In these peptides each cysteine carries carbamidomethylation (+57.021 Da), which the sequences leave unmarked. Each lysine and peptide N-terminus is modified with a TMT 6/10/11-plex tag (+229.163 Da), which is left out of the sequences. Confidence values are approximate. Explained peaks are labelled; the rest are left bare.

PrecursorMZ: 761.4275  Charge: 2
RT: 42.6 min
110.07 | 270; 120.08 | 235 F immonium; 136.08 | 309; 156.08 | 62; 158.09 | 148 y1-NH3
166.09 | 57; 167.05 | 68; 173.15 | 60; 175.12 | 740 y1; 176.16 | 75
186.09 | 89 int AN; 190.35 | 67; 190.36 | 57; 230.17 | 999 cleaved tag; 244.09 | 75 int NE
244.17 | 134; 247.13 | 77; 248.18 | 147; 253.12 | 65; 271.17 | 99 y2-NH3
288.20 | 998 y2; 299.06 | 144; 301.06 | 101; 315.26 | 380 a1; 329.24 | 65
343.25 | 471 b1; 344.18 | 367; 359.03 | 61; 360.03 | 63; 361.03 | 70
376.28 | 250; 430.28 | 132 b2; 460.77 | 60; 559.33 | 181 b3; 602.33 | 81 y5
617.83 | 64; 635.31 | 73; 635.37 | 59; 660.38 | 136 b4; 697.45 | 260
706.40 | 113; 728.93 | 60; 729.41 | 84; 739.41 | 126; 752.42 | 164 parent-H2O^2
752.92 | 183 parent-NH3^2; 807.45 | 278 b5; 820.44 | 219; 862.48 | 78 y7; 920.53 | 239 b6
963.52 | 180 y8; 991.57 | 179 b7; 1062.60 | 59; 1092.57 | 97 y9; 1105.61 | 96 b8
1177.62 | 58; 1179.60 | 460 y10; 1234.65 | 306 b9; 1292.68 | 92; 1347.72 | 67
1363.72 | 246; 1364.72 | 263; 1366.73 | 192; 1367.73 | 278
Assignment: ISETFIANEIR
Probability: 0.99
Other candidates: none found
Formula: C65[13C]4H113N16[15N]O21; Cleavages seen: 10 of 10; Observed mass: 1520.840 Da; Stretches of unproven order: none

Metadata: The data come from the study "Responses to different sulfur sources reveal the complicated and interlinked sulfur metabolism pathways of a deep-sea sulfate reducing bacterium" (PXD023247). The sample originates from Oceanidesulfovibrio marinus. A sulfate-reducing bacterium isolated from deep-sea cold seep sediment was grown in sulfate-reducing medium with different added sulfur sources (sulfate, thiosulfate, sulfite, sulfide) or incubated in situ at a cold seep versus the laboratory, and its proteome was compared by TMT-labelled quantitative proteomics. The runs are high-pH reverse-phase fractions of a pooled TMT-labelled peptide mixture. Conditions of this sample: run type: fraction series; strain: CS1; material: cells. Proteolysis was carried out with trypsin. MS/MS on Q Exactive Plus, fragmentation by HCD.